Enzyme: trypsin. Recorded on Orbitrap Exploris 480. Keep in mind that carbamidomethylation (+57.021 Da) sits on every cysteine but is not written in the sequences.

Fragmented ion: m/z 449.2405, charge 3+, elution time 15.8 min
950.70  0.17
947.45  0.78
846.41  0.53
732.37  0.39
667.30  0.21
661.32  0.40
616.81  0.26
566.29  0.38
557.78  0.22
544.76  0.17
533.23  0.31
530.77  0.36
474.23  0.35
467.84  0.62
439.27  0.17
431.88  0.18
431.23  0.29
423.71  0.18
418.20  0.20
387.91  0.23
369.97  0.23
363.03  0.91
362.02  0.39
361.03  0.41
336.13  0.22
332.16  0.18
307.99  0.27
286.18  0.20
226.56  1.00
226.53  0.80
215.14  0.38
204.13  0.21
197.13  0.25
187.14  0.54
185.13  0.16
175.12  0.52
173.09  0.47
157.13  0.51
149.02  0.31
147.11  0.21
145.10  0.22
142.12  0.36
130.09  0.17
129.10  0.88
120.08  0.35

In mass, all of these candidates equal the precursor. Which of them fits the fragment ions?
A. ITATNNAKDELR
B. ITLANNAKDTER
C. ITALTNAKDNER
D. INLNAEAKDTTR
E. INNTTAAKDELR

The answer is C, ITALTNAKDNER. The number of matched b and y ions is 6 for A, 6 for B, 14 for C, 2 for D and 2 for E.

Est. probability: 99%
Annotated peaks: y1+ = 175.12, a2+ = 187.14, b2-H2O+ = 197.13, b2+ = 215.14, b3+ = 286.18, y3+ = 418.20, y7++ = 423.71, y8++ = 474.23, y9++ = 530.77, y4+ = 533.23, y10-NH3++ = 557.78, y10++ = 566.29, y11++ = 616.81, y5+ = 661.32, y6+ = 732.37, y7+ = 846.41, y8+ = 947.45